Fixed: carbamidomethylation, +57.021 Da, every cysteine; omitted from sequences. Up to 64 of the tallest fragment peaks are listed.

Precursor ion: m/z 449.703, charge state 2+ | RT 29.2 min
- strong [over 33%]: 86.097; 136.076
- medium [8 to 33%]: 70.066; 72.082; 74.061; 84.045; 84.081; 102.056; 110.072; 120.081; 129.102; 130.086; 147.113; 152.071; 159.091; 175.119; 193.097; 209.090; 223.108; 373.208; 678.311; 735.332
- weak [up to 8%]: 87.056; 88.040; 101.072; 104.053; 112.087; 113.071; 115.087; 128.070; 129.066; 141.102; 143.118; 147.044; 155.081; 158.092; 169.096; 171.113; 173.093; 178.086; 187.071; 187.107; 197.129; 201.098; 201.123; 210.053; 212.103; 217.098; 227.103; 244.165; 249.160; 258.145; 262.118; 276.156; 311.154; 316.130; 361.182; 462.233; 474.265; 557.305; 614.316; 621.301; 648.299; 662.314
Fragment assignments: y1+ +K 147.113, y2+ +E 276.156, y3+ +P 373.208, y4+ +T 474.265, y5+ +M[+15.9949] 621.301, y5++ 311.154, y6+ +G 678.311, y1-H2O+ 129.102, y1-NH3+ 130.086, y2-H2O+ 258.145, y6-CH4SO+ 614.316, a2+ 193.097, immonium P 70.066, immonium T 74.061, immonium E-H2O 84.045, immonium K-NH3 84.081, immonium E 102.056, immonium M 104.053, immonium Y 136.076
Likeliest peptide: GYGM[+15.9949]TPEK
Confidence in the match: probable, 95%
Mods: oxidation on M4; Elemental formula: C38H59N9O14S; Monoisotopic mass: 897.3902 Da; Intensity explained: 53%; Bond coverage: 6 of 7; From protein: Large ribosomal subunit protein uL22m (mrpl-22, Q9XX18); Species: Caenorhabditis elegans; Neutral mass: 897.391 Da; Order taken from the database: G1-Y2

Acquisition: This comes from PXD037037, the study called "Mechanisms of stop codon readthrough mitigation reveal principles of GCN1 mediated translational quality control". The study covers Caenorhabditis elegans and Homo sapiens. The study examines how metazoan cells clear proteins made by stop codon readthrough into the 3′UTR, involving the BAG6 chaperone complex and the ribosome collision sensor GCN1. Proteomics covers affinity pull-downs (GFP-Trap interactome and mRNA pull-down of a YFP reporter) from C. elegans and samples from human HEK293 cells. For digestion, trypsin was used. Measured on Q Exactive HF (HCD).